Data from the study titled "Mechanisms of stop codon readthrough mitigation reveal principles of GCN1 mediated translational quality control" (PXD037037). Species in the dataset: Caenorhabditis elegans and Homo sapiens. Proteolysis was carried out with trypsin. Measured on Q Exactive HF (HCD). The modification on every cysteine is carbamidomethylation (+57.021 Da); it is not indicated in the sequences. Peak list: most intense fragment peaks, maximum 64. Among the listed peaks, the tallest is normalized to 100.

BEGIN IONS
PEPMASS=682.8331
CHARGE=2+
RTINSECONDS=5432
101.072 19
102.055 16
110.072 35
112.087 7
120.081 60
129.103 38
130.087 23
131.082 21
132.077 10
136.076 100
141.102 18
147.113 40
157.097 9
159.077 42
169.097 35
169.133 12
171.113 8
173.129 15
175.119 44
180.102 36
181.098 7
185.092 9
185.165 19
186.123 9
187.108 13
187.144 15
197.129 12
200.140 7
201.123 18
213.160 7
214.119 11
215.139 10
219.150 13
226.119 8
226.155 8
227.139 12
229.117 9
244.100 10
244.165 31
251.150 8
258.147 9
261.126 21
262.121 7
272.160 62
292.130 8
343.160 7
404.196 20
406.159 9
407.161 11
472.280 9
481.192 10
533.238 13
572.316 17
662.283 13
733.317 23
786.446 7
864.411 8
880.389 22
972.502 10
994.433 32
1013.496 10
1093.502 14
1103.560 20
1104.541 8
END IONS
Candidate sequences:
#1 SALVNFAEECPK [99%]
Modifications: only the fixed ones | Monoisotopic mass: 1363.6442 Da | Precursor mass error: +5.5 ppm | Matched intensity: 41% | Organism: Caenorhabditis elegans | Observed mass: 1363.652 Da | Order not fixed by the main ion series: S1-A2
What each peak is:
  102.06 immonium E
  120.08 immonium F
  129.10 y1-H2O
  130.09 y1-NH3
  131.08 a2
  147.11 y1
  159.08 b2
  226.16 y2-H2O
  227.14 y2-NH3
  244.17 y2
  272.16 b3
  404.20 y3
  533.24 y4
  662.28 y5
  733.32 y6
  880.39 y7
  994.43 y8
  1093.50 y9